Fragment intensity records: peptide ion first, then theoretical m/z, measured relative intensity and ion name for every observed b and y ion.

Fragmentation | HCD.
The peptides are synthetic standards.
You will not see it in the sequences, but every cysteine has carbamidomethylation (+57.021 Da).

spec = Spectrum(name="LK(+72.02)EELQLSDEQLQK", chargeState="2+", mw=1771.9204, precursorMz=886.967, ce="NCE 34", peakList=[(147.113, 51, "y1"), (275.171, 21, "y2"), (314.207, 100, "b2"), (388.255, 27, "y3"), (443.250, 39, "b3"), (516.314, 35, "y4"), (572.293, 37, "b4"), (645.357, 34, "y5"), (685.377, 15, "b5"), (760.384, 32, "y6"), (847.416, 68, "y7"), (960.500, 76, "y8"), (1088.558, 42, "y9"), (1201.642, 29, "y10"), (1330.685, 39, "y11"), (1459.728, 56, "y12")])

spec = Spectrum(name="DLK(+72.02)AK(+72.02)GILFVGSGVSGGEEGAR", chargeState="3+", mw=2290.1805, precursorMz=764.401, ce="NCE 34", peakList=[(175.119, 13, "y1"), (229.118, 5, "b2"), (303.178, 13, "y3"), (379.208, 2, "b6++"), (381.672, 2, "y8++"), (429.234, 31, "b3"), (432.220, 13, "y4"), (435.750, 4, "b7++"), (492.292, 6, "b8++"), (500.271, 12, "b4"), (561.263, 3, "y5"), (618.284, 15, "y6"), (675.306, 53, "y7"), (700.388, 11, "b5"), (757.409, 20, "b6"), (762.338, 100, "y8"), (861.406, 19, "y9"), (870.493, 32, "b7"), (918.428, 30, "y10"), (983.577, 24, "b8"), (1005.460, 25, "y11"), (1062.481, 87, "y12"), (1130.646, 12, "b9"), (1161.549, 19, "y13"), (1308.618, 9, "y14"), (1421.702, 5, "y15")])

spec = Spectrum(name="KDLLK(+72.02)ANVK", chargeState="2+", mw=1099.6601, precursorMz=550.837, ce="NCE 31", peakList=[(147.113, 100, "y1"), (244.129, 20, "b2"), (246.181, 11, "y2"), (335.710, 6, "b5++"), (357.213, 17, "b3"), (360.224, 4, "y3"), (371.229, 11, "b6++"), (372.734, 1, "y6++"), (428.250, 20, "b7++"), (431.261, 30, "y4"), (470.297, 6, "b4"), (477.785, 1, "b8++"), (486.790, 1, "y8++"), (631.377, 53, "y5"), (670.413, 12, "b5"), (744.461, 32, "y6"), (855.493, 11, "b7"), (857.545, 39, "y7"), (954.562, 9, "b8"), (972.572, 48, "y8")])

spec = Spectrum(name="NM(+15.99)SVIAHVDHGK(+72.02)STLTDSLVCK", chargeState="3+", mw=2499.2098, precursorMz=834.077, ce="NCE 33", peakList=[(147.113, 37, "y1"), (262.086, 100, "b2"), (307.143, 9, "y2"), (349.118, 29, "b3"), (448.186, 17, "b4"), (561.270, 7, "b5"), (589.275, 6, "b11++"), (632.307, 8, "b6"), (689.333, 6, "b12++"), (769.366, 18, "b7"), (868.435, 11, "b8"), (947.952, 8, "b17++"), (983.461, 13, "b9"), (991.468, 17, "b18++"), (1377.658, 7, "b12"), (1380.704, 9, "y12")])

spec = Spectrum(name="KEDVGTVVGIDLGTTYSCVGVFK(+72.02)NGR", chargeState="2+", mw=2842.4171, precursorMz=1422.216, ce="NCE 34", peakList=[(175.119, 52, "y1"), (258.145, 47, "b2"), (373.172, 64, "b3"), (630.309, 69, "b6"), (693.368, 57, "y5"), (729.378, 98, "b7"), (792.436, 34, "y6"), (828.446, 86, "b8"), (849.458, 100, "y7"), (1617.769, 51, "y14")])

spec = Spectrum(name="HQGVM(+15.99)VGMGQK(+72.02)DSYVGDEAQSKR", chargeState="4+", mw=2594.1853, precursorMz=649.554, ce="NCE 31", peakList=[(175.119, 31, "y1"), (211.611, 7, "b4++"), (240.133, 1, "y6+++"), (266.125, 18, "b2"), (285.129, 87, "b5++"), (295.174, 6, "y5++"), (303.214, 7, "y2"), (323.146, 5, "b3"), (334.663, 26, "b6++"), (359.696, 6, "y6++"), (363.174, 74, "b7++"), (390.246, 22, "y3"), (417.209, 7, "y7++"), (422.215, 71, "b4"), (428.694, 3, "b8++"), (445.720, 20, "y8++"), (457.205, 11, "b9++"), (495.254, 25, "y9++"), (518.305, 20, "y4"), (518.918, 6, "y13+++"), (521.234, 2, "b10++"), (561.604, 1, "y14+++"), (569.250, 79, "b5"), (569.261, 79, "b15+++"), (576.786, 11, "y10++"), (580.611, 7, "y15+++"), (588.268, 7, "b16+++"), (589.342, 24, "y5"), (620.302, 36, "y11++"), (621.292, 15, "b11++"), (624.292, 5, "y16+++"), (668.318, 17, "b6"), (676.321, 1, "y18+++"), (677.815, 40, "y12++"), (693.303, 1, "b19+++"), (718.384, 28, "y6"), (725.333, 77, "y19+++"), (725.340, 77, "b7"), (777.873, 55, "y13++"), (833.411, 31, "y7"), (841.903, 6, "y14++"), (853.387, 10, "b15++"), (856.380, 24, "b8"), (870.413, 78, "y15++"), (890.433, 100, "y8"), (913.402, 8, "b9"), (935.934, 20, "y16++"), (964.444, 21, "y17++"), (989.501, 38, "y9"), (1013.979, 5, "y18++"), (1039.451, 2, "b19++"), (1041.460, 14, "b10"), (1152.564, 12, "y10"), (1239.596, 22, "y11"), (1241.577, 4, "b11"), (1354.623, 11, "y12"), (1554.739, 4, "y13"), (1682.798, 1, "y14")])

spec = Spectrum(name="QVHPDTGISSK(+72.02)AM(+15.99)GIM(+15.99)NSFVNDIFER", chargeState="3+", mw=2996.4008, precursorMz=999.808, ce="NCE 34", peakList=[(175.119, 100, "y1"), (226.119, 19, "y3++"), (228.134, 16, "b2"), (365.193, 26, "b3"), (451.230, 28, "y3"), (564.314, 42, "y4"), (793.384, 38, "y6"), (848.426, 19, "b8"), (892.452, 39, "y7"), (1022.490, 24, "b10"), (1039.521, 36, "y8"), (1126.553, 38, "y9"), (1222.606, 40, "b11"), (1240.596, 36, "y10")])

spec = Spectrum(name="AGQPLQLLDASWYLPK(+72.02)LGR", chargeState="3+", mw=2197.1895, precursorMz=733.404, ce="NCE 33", peakList=[(129.066, 2, "b2"), (175.119, 7, "y1"), (232.140, 4, "y2"), (257.124, 6, "b3"), (273.174, 3, "y4++"), (321.700, 25, "y5++"), (345.224, 5, "y3"), (378.242, 4, "y6++"), (467.261, 4, "b5"), (545.341, 6, "y4"), (595.320, 4, "b6"), (642.393, 100, "y5"), (708.404, 5, "b7"), (755.477, 30, "y6"), (821.488, 5, "b8"), (918.541, 30, "y7"), (936.515, 3, "b9"), (1007.552, 3, "b10"), (1094.584, 6, "b11"), (1104.620, 8, "y8"), (1191.652, 5, "y9"), (1262.689, 4, "y10"), (1377.716, 5, "y11"), (1490.800, 2, "y12")])

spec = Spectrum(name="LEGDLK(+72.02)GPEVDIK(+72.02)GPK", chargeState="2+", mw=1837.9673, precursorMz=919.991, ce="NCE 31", peakList=[(147.113, 17, "y1"), (243.134, 22, "b2"), (244.166, 4, "y2"), (300.155, 4, "b3"), (301.187, 8, "y3"), (415.182, 32, "b4"), (501.303, 21, "y4"), (528.266, 14, "b5"), (614.387, 9, "y5"), (656.361, 4, "y11++"), (712.903, 1, "y12++"), (728.383, 7, "b6"), (729.414, 8, "y6"), (769.901, 1, "b13++"), (828.483, 1, "y7"), (863.449, 1, "y15++"), (957.525, 3, "y8"), (1054.578, 37, "y9"), (1111.599, 100, "y10"), (1225.595, 1, "b11"), (1311.715, 28, "y11"), (1424.800, 4, "y12"), (1539.826, 1, "y13"), (1596.848, 1, "y14")])

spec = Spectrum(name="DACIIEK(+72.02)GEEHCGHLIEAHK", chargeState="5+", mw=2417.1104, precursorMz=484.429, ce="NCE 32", peakList=[(147.113, 100, "y1"), (187.071, 10, "b2"), (284.172, 6, "y2"), (299.171, 1, "y5++"), (355.209, 3, "y3"), (444.216, 5, "y11+++"), (487.230, 11, "y12+++"), (506.237, 1, "y13+++"), (597.336, 13, "y5"), (710.420, 4, "y6"), (712.323, 2, "b18+++"), (758.852, 3, "y13++"), (768.368, 3, "y19+++"), (847.478, 1, "y7"), (904.500, 6, "y8"), (911.398, 7, "b15++")])

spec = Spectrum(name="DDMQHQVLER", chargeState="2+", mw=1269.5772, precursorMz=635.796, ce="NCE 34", peakList=[(175.119, 100, "y1"), (231.061, 10, "b2"), (304.162, 18, "y2"), (362.102, 6, "b3"), (391.219, 17, "y6++"), (417.246, 13, "y3"), (455.249, 2, "y7++"), (516.314, 18, "y4"), (520.769, 5, "y8++"), (578.282, 8, "y9++"), (627.219, 4, "b5"), (644.373, 36, "y5"), (755.278, 7, "b6"), (781.432, 48, "y6"), (854.346, 37, "b7"), (909.490, 14, "y7"), (967.430, 3, "b8"), (1096.473, 6, "b9")])

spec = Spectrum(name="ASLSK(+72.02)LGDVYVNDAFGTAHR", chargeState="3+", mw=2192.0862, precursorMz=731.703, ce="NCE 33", peakList=[(159.076, 14, "b2"), (175.119, 39, "y1"), (271.146, 5, "y5++"), (272.160, 7, "b3"), (312.178, 10, "y2"), (344.680, 5, "y6++"), (359.193, 4, "b4"), (380.198, 3, "y7++"), (383.215, 4, "y3"), (484.263, 7, "y4"), (541.284, 60, "y5"), (544.268, 3, "y10++"), (625.799, 4, "y11++"), (688.353, 55, "y6"), (759.390, 55, "y7"), (761.358, 3, "y14++"), (817.900, 7, "y15++"), (844.441, 8, "b8"), (874.417, 34, "y8"), (943.509, 8, "b9"), (961.474, 5, "y17++"), (988.460, 100, "y9"), (1087.528, 49, "y10"), (1106.573, 4, "b10"), (1250.591, 41, "y11"), (1349.660, 9, "y12"), (1521.708, 16, "y14"), (1634.792, 6, "y15")])

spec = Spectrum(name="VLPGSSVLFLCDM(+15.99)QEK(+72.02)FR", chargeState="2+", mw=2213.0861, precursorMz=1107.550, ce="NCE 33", peakList=[(175.119, 100, "y1"), (213.160, 38, "b2"), (322.187, 46, "y2"), (522.303, 45, "y3"), (541.298, 62, "b6"), (640.366, 26, "b7"), (651.346, 18, "y4"), (779.405, 27, "y5"), (926.440, 35, "y6"), (1041.467, 32, "y7")])